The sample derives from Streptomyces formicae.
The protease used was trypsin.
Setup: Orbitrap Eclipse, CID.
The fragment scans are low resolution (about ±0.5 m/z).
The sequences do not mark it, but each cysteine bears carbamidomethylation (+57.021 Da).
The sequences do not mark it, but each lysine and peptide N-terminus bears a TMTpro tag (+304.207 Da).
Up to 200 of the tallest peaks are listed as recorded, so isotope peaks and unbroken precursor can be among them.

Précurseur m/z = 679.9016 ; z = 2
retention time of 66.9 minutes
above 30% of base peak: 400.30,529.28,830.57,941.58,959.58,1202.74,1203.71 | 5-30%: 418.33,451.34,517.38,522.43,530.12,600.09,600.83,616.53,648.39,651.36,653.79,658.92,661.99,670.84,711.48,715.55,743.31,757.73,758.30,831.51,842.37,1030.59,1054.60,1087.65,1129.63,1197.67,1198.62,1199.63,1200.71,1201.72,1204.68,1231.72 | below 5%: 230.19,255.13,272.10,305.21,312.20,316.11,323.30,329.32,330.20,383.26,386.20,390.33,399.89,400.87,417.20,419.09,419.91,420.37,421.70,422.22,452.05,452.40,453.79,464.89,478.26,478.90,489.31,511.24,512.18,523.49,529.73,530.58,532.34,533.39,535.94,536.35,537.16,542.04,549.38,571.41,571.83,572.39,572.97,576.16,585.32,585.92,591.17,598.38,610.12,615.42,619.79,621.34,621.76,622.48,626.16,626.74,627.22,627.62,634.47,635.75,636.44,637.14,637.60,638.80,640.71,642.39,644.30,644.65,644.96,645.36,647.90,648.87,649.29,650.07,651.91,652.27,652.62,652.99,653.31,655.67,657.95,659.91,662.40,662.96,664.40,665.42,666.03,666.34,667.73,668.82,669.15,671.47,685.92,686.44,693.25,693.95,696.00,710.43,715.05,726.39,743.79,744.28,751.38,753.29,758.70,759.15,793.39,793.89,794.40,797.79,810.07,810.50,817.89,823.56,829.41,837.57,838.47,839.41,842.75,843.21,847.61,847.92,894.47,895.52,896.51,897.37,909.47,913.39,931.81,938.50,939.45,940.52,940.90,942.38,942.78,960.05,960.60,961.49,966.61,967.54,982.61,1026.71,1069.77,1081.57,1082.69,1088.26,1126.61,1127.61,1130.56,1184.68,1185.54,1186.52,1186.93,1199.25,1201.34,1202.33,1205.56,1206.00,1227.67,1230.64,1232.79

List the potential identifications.
LVVVDEAGPR - 0.99

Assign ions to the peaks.
y2-NH3+ = 255.13, y2+ = 272.10, y3-NH3+ = 312.20, y4-NH3+ = 383.26, a1+ = 390.33, y4+ = 400.30, b1+ = 418.33, a2+ = 489.31, y5-H2O+ = 511.24, b2+ = 517.38, y5+ = 529.28, b3+ = 616.53, y6+ = 644.30, parent-H2O++ = 670.84, b4+ = 715.55, y7+ = 743.31, b5+ = 830.57, b5+ isotope = 831.51, y8+ = 842.37, y9+ = 941.58, y9+ isotope = 942.38, b6+ = 959.58, b7+ = 1030.59, b8+ = 1087.65